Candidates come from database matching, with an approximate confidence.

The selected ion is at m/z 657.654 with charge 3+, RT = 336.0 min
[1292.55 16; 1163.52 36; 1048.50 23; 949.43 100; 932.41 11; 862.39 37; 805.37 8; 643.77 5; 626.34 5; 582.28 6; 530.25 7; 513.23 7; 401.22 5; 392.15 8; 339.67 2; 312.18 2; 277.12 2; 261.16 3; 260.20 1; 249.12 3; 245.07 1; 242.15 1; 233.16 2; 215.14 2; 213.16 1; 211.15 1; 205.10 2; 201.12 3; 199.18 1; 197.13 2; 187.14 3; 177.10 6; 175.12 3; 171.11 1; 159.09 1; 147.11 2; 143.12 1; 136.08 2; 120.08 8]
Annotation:
mz,ion
120.08,F immonium
159.09,W immonium
175.12,y1
177.10,a2
187.14,internal LT-CO
197.13,internal LT-H2O
205.10,b2
215.14,internal LT
233.16,internal FL-CO
249.12,internal FE-CO
261.16,internal FL
277.12,internal FE
312.18,y2
392.15,internal FED
401.22,b4-H2O
513.23,y3-NH3
530.25,y3
805.37,y6
862.39,y7
949.43,y8
1048.50,y9
1163.52,y10
Suggested sequence: GFLTIFEDVSGFGAW[Dioxidation]HR
Reliability: fairly confident
Molecular formula: C92H127N23O26
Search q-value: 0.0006
Source protein: Anillin (ANLN, Q9NQW6)
Protein's organism: Homo sapiens
Neutral mass: 1969.940 Da
Order taken from the database: G1-F2, L3-E7, F12-A14

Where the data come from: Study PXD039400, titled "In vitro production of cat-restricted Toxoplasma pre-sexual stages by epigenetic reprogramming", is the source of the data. The study covers Homo sapiens and Toxoplasma gondii RH. The sample was digested using trypsin. Data were collected on Q Exactive HF.